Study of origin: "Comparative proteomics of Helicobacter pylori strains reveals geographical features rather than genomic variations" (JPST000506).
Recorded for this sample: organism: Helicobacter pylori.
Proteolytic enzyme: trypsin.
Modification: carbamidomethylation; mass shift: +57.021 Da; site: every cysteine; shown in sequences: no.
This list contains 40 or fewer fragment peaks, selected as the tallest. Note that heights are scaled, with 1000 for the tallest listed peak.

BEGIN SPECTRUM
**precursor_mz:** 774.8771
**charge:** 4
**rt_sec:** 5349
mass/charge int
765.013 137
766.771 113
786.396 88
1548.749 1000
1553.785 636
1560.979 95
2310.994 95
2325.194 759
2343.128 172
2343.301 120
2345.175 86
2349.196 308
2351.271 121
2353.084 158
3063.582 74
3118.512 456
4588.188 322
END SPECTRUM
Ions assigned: 786.40 = b8+, 1548.75 = b15+, 2310.99 = y23+
Leading candidate: LLGASCLALYLVGCGNGGGGESPVEMSVNSK - tentative or ISETETSIFQENYM(ox)LFSRCKIELNK - doubtful
The fragments do not clearly separate these candidates.